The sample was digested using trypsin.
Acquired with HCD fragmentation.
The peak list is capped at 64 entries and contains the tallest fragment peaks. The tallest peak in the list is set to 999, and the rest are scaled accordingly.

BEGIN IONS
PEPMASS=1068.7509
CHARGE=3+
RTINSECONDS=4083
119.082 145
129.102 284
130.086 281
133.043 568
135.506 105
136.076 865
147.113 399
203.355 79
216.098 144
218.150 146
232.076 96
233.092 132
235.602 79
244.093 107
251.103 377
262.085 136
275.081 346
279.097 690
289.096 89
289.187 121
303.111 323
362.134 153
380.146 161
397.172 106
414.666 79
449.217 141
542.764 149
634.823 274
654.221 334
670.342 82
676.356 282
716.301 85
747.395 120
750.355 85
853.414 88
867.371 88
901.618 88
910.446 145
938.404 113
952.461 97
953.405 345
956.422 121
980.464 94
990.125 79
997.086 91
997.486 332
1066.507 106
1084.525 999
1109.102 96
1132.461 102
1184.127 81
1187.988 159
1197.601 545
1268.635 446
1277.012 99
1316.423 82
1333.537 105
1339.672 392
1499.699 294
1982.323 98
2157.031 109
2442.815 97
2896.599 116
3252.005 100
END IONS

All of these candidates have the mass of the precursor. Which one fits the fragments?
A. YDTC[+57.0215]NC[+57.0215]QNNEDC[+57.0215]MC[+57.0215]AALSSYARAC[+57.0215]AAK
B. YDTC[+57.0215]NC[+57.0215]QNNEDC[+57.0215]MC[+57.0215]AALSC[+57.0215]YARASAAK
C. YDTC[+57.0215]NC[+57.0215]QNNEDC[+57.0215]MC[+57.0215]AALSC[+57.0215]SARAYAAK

The peptide is YDTC[+57.0215]NC[+57.0215]QNNEDC[+57.0215]MC[+57.0215]AALSSYARAC[+57.0215]AAK (A).

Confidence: firm
Fragment assignments:
1084.525	y10
136.076	Y immonium
279.097	b2
133.043	C(cam) immonium
1197.601	y11
1268.635	y12
147.113	y1
1339.672	y13
251.103	a2
275.081	int C[+57.0215]N
953.405	y17^2
654.221	b5
997.486	y9
303.111	int C[+57.0215]AA
1499.699	y14
129.102	y1-H2O
676.356	y6
130.086	y1-NH3
634.823	y12^2
380.146	b3
362.134	b3-H2O
542.764	y10^2
218.150	y2
910.446	y8
216.098	int NE-CO
449.217	y4
262.085	int TC[+57.0215]
289.187	y3
747.395	y7
244.093	int NE
1066.507	y10-H2O
232.076	int C[+57.0215]A
980.464	y9-NH3
289.096	int C[+57.0215]Q
750.355	y14^2
670.342	y13^2